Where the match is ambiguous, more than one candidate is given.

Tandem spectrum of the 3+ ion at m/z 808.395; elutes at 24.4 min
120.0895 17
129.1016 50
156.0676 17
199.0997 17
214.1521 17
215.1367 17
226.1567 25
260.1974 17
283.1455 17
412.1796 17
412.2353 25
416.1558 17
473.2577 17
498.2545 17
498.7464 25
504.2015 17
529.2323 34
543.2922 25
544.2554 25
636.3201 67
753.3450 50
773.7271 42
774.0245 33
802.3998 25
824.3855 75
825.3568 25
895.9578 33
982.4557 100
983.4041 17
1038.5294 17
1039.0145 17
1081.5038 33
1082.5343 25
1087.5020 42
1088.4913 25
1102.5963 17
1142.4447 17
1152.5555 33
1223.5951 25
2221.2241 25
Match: KPTPTTETC(+57.02)AIAAVSAAYEQDAK
Reliability: good, 90%
Not ruled out: none close
Monoisotopic mass: 2422.1686 Da; Intensity explained: 49%; Backbone bonds with an ion: 8 of 22; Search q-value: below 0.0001; Neutral mass: 2422.163 Da; Order not shown by the fragments: K1-P2, T3-A10, S15-A16, Y18-K23
Fragment ions:
129.1016 → y(1)-H2O
226.1567 → b(2)
498.2545 → internal PTPTT
544.2554 → b(10)^2
636.3201 → b(12)^2
753.3450 → y(6)
802.3998 → precursor-H2O^3
824.3855 → y(7)
982.4557 → y(9)
1081.5038 → y(10)
1087.5020 → b(10)
1152.5555 → y(11)
1223.5951 → y(12)

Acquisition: Conditions of this sample: organism: Schwanniomyces etchellsii; strain: CECT 11406; material: yeast cells. Digestion of the proteins employed trypsin. Instrument = TripleTOF 6600+.